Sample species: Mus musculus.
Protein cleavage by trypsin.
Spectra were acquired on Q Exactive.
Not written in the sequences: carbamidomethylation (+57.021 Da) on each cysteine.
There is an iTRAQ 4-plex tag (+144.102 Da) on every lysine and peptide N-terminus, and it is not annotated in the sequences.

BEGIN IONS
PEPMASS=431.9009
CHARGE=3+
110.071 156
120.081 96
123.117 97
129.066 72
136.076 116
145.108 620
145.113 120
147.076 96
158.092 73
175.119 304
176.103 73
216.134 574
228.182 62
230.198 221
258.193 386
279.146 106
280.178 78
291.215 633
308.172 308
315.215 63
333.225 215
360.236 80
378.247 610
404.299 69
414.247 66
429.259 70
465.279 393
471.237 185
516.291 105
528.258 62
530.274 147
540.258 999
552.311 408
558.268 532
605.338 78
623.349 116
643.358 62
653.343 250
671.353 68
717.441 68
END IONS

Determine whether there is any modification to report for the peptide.
No, nothing to report.

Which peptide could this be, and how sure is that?
YYSIASSSK
ID confidence: confident

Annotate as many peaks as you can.
- 291.215: y1
- 378.247: y2
- 465.279: y3
- 552.311: y4
- 623.349: y5
- 308.172: b1
- 471.237: b2
- 558.268: b3
- 671.353: b4
- 360.236: y2-H2O
- 605.338: y5-H2O
- 540.258: b3-H2O
- 653.343: b4-H2O
- 280.178: a1
- 530.274: a3
- 643.358: a4
- 136.076: immonium Y
- 145.108: whole tag

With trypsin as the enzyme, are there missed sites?
Missed sites: 0.